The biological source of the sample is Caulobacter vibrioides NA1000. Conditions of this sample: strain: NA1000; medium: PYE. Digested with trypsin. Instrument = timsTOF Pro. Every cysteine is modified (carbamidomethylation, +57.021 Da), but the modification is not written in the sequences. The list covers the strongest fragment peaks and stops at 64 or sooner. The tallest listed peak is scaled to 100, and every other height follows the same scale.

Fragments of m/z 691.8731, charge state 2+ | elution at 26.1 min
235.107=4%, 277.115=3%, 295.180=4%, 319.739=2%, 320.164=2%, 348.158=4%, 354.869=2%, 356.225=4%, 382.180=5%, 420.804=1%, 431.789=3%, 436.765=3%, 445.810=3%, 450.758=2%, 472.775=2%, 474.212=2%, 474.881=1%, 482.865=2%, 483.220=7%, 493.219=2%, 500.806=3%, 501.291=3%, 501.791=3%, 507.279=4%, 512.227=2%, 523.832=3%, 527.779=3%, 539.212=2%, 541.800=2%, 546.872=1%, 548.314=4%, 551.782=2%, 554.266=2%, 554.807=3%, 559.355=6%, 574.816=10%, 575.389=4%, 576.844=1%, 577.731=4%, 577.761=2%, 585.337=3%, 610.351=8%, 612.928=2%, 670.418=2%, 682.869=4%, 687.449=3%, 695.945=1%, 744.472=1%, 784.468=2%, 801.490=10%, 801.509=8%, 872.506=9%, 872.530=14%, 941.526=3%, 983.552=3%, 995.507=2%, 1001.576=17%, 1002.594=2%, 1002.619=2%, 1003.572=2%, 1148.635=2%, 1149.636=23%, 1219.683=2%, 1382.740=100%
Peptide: YAFEAGGKAVTLR, probability 0.99
Formula: C63H99N17O18; Calculated mass: 1381.7354 Da; Share of listed intensity explained: 59%; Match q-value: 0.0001; Protein: TonB-dependent receptor (CCNA_03023, A0A0H3CAJ6); Position in protein: 669-681; Organism: Caulobacter vibrioides; Residues the ladder does not order: A9-R13
Fragment assignments:
- 559.355: y5
- 687.449: y6
- 744.472: y7
- 801.490: y8
- 872.530: y9
- 436.765: y9(2+)
- 1001.576: y10
- 501.291: y10(2+)
- 1148.635: y11
- 574.816: y11(2+)
- 1219.683: y12
- 610.351: y12(2+)
- 235.107: b2
- 382.180: b3
- 670.418: y6-NH3
- 784.468: y8-NH3
- 983.552: y10-H2O
- 682.869: parent-H2O(2+)
- 1382.740: parent
- 348.158: int(AFE)
- 501.791: y10(2+)+i